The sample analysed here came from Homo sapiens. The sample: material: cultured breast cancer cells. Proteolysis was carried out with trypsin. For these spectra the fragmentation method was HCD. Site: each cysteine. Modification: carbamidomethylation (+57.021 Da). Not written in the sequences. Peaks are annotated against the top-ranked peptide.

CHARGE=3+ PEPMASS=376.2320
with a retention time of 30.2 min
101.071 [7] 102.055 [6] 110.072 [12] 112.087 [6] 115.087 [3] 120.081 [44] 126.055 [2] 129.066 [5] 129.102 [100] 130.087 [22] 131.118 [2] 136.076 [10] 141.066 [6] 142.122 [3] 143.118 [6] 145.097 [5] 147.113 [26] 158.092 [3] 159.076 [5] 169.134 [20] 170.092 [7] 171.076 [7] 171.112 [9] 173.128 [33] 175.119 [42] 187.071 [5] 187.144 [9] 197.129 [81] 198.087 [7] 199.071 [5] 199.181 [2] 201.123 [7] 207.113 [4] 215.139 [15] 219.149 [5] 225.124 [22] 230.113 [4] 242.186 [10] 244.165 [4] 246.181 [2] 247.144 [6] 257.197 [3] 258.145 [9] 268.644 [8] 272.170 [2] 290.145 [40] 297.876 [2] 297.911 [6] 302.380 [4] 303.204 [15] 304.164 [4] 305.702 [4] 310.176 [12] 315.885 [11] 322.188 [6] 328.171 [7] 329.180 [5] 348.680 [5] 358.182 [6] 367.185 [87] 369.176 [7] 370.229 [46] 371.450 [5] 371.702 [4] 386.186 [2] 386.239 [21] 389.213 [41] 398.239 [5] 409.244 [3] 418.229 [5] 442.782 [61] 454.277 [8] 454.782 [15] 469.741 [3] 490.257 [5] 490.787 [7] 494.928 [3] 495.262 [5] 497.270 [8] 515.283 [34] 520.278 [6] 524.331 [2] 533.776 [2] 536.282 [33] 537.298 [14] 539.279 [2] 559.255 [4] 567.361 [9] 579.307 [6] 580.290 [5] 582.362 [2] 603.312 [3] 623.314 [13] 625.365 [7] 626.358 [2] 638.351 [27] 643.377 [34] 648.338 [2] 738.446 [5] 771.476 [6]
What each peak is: 147.11 -> y1 +K; 246.18 -> y2 +V; 303.20 -> y3 +G; 418.23 -> y4 +D; 515.28 -> y5 +P; 258.15 -> y5 2+; 643.38 -> y6 +K; 322.19 -> y6 2+; 771.48 -> y7 +K; 386.24 -> y7 2+; 442.78 -> y8 2+ +L; 490.79 -> b9 2+; 129.10 -> y1-H2O; 130.09 -> y1-NH3; 497.27 -> y5-H2O; 625.37 -> y6-H2O; 225.12 -> b2-H2O; 102.06 -> a1; 215.14 -> a2; 370.23 -> prec-H2O 3+; 369.18 -> PDGV internal
First choice: (+42.01)-SLLKKPDGVK [almost certain]
PTMs: acetylation on the N-terminus; Theoretical neutral mass: 1125.6758 Da; Error: -1.4 ppm; Bond coverage: 8 of 9; Taxon: Homo sapiens